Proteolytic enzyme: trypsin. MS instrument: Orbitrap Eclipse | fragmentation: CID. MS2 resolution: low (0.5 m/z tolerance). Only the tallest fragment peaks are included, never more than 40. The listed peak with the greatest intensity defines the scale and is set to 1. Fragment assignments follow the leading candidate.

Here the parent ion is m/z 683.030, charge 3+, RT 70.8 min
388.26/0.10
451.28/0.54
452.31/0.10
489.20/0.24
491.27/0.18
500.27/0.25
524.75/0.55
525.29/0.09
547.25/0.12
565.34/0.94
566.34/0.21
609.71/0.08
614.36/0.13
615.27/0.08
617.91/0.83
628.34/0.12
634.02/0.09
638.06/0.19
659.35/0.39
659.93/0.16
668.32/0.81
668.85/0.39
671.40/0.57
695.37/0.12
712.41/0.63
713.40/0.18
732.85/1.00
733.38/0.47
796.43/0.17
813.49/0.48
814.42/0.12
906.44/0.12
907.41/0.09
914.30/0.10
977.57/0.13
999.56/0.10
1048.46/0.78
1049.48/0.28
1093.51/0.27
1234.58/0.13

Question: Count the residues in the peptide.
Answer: It has 13 residues.

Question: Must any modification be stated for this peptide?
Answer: Yes. To be listed: a TMTpro tag on the N-terminus and a TMTpro tag on K13.

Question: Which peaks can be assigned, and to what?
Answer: 732.85 is b11-18^2; 565.34 is y2; 617.91 is b9^2; 668.32 is b10^2; 1048.46 is b8; 712.41 is y3; 524.75 is b8^2; 451.28 is y1; 813.49 is y4; 659.35 is b10-18^2 or b4-17; 1049.48 is b8 13C; 500.27 is y5^2; 489.20 is b7^2; 566.34 is y2 13C; 713.40 is y3 13C; 796.43 is y4-17; 977.57 is b7; 1234.58 is b9; 547.25 is y2-18; 814.42 is y4 13C; 906.44 is b6; 695.37 is y3-17; 452.31 is y1 13C; 999.56 is y5

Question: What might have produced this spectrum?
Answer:
- [+304.2071]-QATADDAAWTFNK[+304.2071] - confident